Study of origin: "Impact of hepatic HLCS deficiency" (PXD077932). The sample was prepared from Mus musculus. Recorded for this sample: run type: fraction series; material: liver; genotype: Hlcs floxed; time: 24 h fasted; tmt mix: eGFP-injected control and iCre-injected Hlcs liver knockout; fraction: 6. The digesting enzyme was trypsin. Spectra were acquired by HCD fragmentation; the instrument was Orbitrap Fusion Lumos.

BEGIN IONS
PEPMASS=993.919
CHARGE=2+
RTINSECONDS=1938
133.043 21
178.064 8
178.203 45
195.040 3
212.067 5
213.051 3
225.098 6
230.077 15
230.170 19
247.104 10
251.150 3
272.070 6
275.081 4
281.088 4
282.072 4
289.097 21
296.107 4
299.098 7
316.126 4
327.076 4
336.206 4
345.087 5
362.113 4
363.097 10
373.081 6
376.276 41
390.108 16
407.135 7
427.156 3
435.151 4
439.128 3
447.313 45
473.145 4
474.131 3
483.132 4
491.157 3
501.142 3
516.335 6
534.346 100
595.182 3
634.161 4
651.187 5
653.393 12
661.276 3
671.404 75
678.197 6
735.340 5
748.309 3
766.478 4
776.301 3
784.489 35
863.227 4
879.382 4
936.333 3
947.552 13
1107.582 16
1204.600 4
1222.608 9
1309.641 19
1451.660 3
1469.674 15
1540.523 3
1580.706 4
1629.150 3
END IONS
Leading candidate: DNC(+57.02)QC(+57.02)SDC(+57.02)YLHSAK(+229.16) (confident, 99%)
Intensity explained: 79%
Cleavages seen: 12 of 13
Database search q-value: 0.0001
Species: Mus musculus
Neutral mass: 1985.823 Da
Stretches of unproven order: D1-N2
Assignments: imm C(cam) at 133.043 | b(2)-H2O+ at 212.067 | b(2)-NH3+ at 213.051 | int(HS) at 225.098 | b(2)+ at 230.077 | whole tag at 230.170 | int(LH) at 251.150 | int(NC(+57.02)) at 275.081 | int(C(+57.02)Q) at 289.097 | int(C(+57.02)SD-H2O) at 345.087 | a(3)+ at 362.113 | int(C(+57.02)SD) at 363.097 | b(3)-NH3+ at 373.081 | y(1)+ at 376.276 | b(3)+ at 390.108 | int(DC(+57.02)Y) at 439.128 | y(2)+ at 447.313 | int(QC(+57.02)SD) at 491.157 | b(4)-NH3+ at 501.142 | y(3)-H2O+ at 516.335 | y(3)+ at 534.346 | y(4)-H2O+ at 653.393 | y(4)+ at 671.404 | b(5)+ at 678.197 | y(10)++ at 735.340 | y(5)-H2O+ at 766.478 | y(5)+ at 784.489 | b(7)-NH3+ at 863.227 | y(12)++ at 879.382 | y(6)+ at 947.552 | y(7)+ at 1107.582 | y(8)-H2O+ at 1204.600 | y(8)+ at 1222.608 | y(9)+ at 1309.641 | y(10)-H2O+ at 1451.660 | y(10)+ at 1469.674 | b(12)+ at 1540.523 | y(11)-NH3+ at 1580.706